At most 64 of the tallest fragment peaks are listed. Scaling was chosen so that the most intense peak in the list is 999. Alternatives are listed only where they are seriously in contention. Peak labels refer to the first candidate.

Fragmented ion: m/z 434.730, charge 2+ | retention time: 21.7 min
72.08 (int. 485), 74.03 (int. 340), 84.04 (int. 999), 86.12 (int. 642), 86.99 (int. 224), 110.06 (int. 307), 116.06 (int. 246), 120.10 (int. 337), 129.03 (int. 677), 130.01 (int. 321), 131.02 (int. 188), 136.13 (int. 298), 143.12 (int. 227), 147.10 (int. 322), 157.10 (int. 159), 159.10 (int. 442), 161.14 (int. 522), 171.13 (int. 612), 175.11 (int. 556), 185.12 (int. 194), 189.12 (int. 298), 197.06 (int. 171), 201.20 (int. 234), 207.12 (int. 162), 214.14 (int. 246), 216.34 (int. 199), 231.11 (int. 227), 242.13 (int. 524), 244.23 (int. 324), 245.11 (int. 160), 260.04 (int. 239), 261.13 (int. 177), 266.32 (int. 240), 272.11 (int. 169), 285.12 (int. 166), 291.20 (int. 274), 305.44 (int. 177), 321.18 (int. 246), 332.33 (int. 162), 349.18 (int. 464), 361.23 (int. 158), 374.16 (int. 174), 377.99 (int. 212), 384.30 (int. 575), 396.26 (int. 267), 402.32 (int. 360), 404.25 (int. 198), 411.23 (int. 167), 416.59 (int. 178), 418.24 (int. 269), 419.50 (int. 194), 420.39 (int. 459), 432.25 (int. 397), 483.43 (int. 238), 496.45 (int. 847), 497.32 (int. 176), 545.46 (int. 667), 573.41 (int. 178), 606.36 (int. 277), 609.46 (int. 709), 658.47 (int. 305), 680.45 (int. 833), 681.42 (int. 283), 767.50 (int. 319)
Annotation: y1 +R 175.11 | y3 +SS 349.18 | y4 +F 496.45 | y5 +L 609.46 | y5++ 305.44 | y6 +A 680.45 | y7 +S 767.50 | y7++ 384.30 | b2 +TS 189.12 | b3 +A 260.04 | y1-H2O 157.10 | b2-H2O 171.13 | b3-H2O 242.13 | a1 74.03 | a2 161.14 | Imm-L/I 86.12 | Imm-F 120.10 | y4 isotope 497.32 | y6 isotope 681.42
Sequence: TSALFSSR
Probability: 0.99
Other possibilities: none close
Modifications: none | Formula: C37H61N11O13 | Monoisotopic mass: 867.4450 Da | Explained intensity: 40% | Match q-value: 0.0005 | Organism: Toxoplasma gondii | Measured neutral mass: 867.445 Da | Stretches of unproven order: none

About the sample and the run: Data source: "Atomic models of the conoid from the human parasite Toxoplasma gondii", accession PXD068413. The specimen is from Toxoplasma gondii. Protein digestion was performed with trypsin. The spectra were recorded on Orbitrap Eclipse. Expect fragment mass errors of up to 0.5 m/z.